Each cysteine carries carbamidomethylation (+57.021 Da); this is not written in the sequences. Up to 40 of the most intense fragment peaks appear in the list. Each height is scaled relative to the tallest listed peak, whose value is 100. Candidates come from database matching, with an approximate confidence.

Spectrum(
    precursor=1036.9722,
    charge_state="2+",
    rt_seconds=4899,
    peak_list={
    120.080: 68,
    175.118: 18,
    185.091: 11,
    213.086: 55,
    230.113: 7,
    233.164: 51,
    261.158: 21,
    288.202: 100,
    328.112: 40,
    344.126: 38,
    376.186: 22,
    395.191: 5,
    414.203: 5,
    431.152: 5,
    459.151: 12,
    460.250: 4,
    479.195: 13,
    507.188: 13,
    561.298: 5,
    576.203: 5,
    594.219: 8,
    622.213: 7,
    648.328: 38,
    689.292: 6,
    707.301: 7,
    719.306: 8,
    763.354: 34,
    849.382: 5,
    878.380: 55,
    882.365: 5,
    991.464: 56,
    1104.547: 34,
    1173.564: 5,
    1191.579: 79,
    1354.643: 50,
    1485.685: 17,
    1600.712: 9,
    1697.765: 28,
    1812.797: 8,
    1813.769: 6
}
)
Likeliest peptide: FLDPDMYSLIDDSTGDLR (99%)
Elemental formula: C90H137N21O33S
Monoisotopic mass: 2071.9408 Da
Mass error: -5.3 ppm
Matched intensity: 94%
Bond coverage: 15 of 17
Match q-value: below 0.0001
Organism: Mus musculus
What each peak is: 288.202 is y2; 1191.579 is y11; 120.080 is imm F; 991.464 is y9; 213.086 is int(DP); 878.380 is y8; 233.164 is a2; 1354.643 is y12; 328.112 is int(DPD); 344.126 is int(PDM); 648.328 is y6; 1104.547 is y10; 763.354 is y7; 1697.765 is y15; 376.186 is b3; 261.158 is b2; 175.118 is y1; 1485.685 is y13; 507.188 is int(PDMY); 459.151 is int(DPDM); 185.091 is int(DP-28); 1600.712 is y14; 1812.797 is y16; 594.219 is int(PDMYS); 719.306 is b6; 707.301 is int(PDMYSL); 561.298 is y5; 882.365 is b7; 1173.564 is y11-18; 849.382 is y15(2+); 460.250 is y4

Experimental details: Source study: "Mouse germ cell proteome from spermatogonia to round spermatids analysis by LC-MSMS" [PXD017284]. Sampled organism(s): Mus musculus. The enzyme used for digestion was trypsin. Instrument: Q Exactive HF (fragmentation by HCD).